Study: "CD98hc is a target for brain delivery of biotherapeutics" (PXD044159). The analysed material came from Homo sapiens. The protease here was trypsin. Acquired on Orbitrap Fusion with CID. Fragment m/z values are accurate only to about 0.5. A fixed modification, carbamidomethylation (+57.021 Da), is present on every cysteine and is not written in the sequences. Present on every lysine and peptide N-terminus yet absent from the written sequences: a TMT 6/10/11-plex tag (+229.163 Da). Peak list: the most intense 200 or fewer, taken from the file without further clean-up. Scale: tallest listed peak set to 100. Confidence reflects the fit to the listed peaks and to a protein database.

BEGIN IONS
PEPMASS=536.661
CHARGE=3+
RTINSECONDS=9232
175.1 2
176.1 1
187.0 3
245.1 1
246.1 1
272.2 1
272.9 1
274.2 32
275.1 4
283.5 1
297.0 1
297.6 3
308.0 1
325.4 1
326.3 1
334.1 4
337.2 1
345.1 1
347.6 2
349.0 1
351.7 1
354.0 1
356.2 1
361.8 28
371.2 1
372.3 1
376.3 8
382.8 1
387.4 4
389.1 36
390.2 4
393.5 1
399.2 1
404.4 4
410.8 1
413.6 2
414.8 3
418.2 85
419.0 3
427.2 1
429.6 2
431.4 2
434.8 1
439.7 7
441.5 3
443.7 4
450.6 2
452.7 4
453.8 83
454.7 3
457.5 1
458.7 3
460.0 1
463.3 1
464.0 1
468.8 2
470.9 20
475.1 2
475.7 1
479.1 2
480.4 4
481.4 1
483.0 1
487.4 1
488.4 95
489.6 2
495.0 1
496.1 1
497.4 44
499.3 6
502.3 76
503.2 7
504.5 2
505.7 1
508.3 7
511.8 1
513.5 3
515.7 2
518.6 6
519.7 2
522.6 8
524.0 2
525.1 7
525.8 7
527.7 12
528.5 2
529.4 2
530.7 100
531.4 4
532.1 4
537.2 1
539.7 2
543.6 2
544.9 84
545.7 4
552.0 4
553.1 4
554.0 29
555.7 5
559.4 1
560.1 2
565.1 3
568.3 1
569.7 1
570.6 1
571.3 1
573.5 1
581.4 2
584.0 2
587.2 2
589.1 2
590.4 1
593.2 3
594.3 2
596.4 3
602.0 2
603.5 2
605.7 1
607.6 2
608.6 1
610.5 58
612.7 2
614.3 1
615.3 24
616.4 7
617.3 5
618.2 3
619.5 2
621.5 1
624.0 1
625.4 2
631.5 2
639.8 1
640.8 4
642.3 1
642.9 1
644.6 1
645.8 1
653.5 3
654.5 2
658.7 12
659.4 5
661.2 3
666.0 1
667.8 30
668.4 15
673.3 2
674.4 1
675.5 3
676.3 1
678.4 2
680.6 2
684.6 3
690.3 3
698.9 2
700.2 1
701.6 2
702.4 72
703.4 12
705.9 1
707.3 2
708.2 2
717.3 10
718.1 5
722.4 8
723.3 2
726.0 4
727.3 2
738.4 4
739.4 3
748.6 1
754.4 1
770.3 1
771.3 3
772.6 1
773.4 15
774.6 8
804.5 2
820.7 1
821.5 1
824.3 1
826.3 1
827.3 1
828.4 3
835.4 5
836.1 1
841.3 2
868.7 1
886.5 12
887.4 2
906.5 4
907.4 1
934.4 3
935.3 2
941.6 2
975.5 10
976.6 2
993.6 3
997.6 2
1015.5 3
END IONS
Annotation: y2 274.2; b4++ 361.8; y3 389.1; y3 iso1 390.2; b5++ 418.2; y8++ 443.7; b6++ 453.8; b7-H2O++ 488.4; b7++ 497.4; y4 502.3; y4 iso1 503.2; precursor-H2O+++ 530.7; b8-H2O++ 544.9; b8++ 554.0; b9++ 610.5; y5 615.3; y5 iso1 616.4; b10++ 667.8; y6 702.4; y6 iso1 703.4; b11++ 717.3; b4 722.4; b4 iso1 723.3; y7 773.4; y7 iso1 774.6; y8 886.5; y8 iso1 887.4; b6 906.5; b6 iso1 907.4; b7-H2O 975.5; b7-H2O iso1 976.6; b7 993.6; y9 1015.5
Possible sequences: {"HILELASILDVR": "99%"}
Modifications: only the fixed ones
Chemical formula: C70[13C]4H127N18[15N]O20
Monoisotopic mass: 1606.9609 Da
Explained intensity: 70%
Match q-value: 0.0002
From protein: Protein SCAI (SCAI, Q8N9R8)
Location: 584-595
Species: Homo sapiens
Measured neutral mass: 1606.961 Da
Residues whose order the peaks leave open: H1-L3